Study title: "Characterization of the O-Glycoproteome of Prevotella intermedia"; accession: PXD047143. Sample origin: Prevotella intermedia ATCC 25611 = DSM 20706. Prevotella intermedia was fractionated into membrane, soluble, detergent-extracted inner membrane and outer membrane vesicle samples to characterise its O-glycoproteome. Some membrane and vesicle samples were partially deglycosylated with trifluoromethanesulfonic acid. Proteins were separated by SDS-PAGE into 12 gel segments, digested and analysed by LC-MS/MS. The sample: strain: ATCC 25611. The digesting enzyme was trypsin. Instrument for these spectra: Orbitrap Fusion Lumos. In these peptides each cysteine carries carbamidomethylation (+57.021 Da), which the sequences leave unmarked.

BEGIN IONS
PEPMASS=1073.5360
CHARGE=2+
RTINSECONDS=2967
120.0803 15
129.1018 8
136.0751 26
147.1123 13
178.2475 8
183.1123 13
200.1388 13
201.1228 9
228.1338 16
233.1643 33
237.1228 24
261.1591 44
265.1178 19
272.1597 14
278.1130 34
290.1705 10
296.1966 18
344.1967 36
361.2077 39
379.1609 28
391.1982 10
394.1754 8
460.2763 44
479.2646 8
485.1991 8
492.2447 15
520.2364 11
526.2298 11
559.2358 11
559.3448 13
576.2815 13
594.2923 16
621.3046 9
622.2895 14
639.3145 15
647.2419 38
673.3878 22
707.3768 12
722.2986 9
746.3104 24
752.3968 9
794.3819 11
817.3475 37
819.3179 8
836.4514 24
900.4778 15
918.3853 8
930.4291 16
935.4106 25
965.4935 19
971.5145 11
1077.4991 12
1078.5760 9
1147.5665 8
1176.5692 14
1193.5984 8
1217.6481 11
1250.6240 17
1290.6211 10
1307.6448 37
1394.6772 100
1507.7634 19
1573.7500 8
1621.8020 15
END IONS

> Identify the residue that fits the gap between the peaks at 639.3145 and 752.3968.
Gap: 113.0823 | Match: leucine or isoleucine (L/I) | Residue mass: 113.0841

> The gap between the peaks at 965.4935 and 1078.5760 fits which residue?
Delta = 113.0825; match: leucine or isoleucine (L/I) (residue mass 113.0841).

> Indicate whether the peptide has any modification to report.
Yes, the peptide bears methylation on E18.

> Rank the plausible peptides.
LFTYNISGGDIEYNVVAE(+14.02)K, 0.90

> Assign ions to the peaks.
147.1123	y1 +K
290.1705	y2 +E(+14.02)
361.2077	y3 +A
460.2763	y4 +V
559.3448	y5 +V
673.3878	y6 +N
836.4514	y7 +Y
965.4935	y8 +E
1078.5760	y9 +I
1193.5984	y10 +D
1250.6240	y11 +G
1307.6448	y12 +G
1394.6772	y13 +S
1507.7634	y14 +I
1621.8020	y15 +N
261.1591	b2 +LF
639.3145	b5 +TYN
752.3968	b6 +I
129.1018	y1-H2O
272.1597	y2-H2O
1176.5692	y10-NH3
1290.6211	y12-NH3
344.1967	b3-H2O
621.3046	b5-H2O
622.2895	b5-NH3
233.1643	a2
183.1123	int. IS-H2O
200.1388	int. NI-CO
201.1228	int. IS
228.1338	int. NI
237.1228	int. TY-CO
265.1178	int. TY
278.1130	int. YN
379.1609	int. TYN
391.1982	int. YNI
492.2447	int. TYNI
520.2364	int. IEYN
526.2298	int. FTYN
120.0803	imm F
136.0751	imm Y

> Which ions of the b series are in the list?
b2, b5 and b6.

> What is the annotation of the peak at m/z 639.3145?
mz=639.3145; ion=b5; description=the first 5 residues (LFTYN), charge 1+

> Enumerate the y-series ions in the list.
y1, y2, y3, y4, y5, y6, y7, y8, y9, y10, y11, y12, y13, y14 and y15.